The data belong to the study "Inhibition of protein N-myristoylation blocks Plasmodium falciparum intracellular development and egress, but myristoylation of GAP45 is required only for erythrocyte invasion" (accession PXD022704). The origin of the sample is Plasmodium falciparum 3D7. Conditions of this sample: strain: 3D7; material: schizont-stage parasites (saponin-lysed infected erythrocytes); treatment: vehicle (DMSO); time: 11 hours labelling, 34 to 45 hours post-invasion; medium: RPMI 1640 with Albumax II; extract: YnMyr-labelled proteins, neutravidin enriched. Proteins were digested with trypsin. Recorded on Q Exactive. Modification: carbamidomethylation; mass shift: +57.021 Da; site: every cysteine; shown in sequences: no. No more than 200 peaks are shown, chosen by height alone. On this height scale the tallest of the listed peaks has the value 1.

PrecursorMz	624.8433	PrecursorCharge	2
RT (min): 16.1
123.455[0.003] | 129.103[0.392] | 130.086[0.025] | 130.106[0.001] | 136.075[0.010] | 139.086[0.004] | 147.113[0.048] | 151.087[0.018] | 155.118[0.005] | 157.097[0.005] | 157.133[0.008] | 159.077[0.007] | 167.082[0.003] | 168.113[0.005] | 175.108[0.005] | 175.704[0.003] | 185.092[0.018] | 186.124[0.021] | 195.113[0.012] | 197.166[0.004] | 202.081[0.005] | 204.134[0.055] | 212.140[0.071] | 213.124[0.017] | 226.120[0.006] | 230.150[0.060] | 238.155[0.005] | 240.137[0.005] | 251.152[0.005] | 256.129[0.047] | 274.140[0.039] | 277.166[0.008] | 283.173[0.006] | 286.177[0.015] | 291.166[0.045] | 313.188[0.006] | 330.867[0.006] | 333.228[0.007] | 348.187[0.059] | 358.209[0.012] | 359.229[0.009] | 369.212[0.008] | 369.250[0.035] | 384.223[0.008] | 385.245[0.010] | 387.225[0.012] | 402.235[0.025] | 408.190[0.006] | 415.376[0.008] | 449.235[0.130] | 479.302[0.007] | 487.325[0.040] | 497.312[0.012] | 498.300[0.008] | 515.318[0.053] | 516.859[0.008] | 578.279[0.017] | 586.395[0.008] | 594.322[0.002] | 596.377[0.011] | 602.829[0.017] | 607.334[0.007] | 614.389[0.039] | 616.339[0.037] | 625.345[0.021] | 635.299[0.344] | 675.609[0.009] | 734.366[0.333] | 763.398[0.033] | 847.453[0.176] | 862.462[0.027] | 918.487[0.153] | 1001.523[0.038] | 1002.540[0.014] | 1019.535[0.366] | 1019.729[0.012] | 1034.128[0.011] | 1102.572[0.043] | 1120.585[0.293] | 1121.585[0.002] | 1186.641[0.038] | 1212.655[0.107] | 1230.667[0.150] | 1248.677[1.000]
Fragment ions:
147.113  y1
204.134  y2
291.166  y3
348.187  y4
449.235  y5
578.279  y6
635.299  y7
734.366  y8
847.453  y9
918.487  y10
1019.535  y11
1120.585  y12
230.150  b2
402.235  b4
515.318  b5
614.389  b6
1102.572  b12
129.103  y1-H2O
130.086  y1-NH3
186.124  y2-H2O
274.140  y3-NH3
1001.523  y11-H2O
212.140  b2-H2O
213.124  b2-NH3
313.188  b3-H2O
384.223  b4-H2O
497.312  b5-H2O
596.377  b6-H2O
487.325  a5
586.395  a6
1248.677  precursor
157.097  internal VG
159.077  internal TG
202.081  internal GSG
286.177  internal TAI
385.245  internal TAIV
387.225  internal TTAI
130.106  y1-H2O 13C
1121.585  y12 13C
Sequence: KTTAIVGETGSGK
How sure: 0.99
Alternatives: none found
Modified residues: none | Molecular formula: C52H93N15O20 | Theoretical neutral mass: 1247.6721 Da | Precursor error: -0.1 ppm | Explained intensity: 84% | Bonds covered: 12 of 12 | Protein: Multidrug resistance protein 1 (PF3D7_0523000, Q7K6A5) | Protein positions: 1155-1167 | Measured neutral mass: 1247.672 Da